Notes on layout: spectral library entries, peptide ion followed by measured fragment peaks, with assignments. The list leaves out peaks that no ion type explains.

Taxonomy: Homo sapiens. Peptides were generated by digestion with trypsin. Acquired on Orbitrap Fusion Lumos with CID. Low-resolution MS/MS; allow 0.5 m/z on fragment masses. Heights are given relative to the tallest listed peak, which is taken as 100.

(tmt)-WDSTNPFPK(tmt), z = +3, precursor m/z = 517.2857
peak 237.2 / 7 [y2^2]
peak 359.2 / 14 [y4^2 or y1-17]
peak 376.3 / 3 [y1]
peak 465.8 / 40 [b6^2]
peak 473.4 / 100 [y2]
peak 474.4 / 6 [y2 isotope]
peak 511.6 / 2 [precursor-18^3]
peak 531.4 / 1 [b2]
peak 539.4 / 50 [b7^2]
peak 620.4 / 2 [y3]
peak 717.5 / 2 [y4]
peak 719.5 / 3 [b4]
peak 833.4 / 37 [b5]
peak 834.4 / 5 [b5 isotope]
peak 1077.6 / 3 [b7]
Confidence: near certain, 99%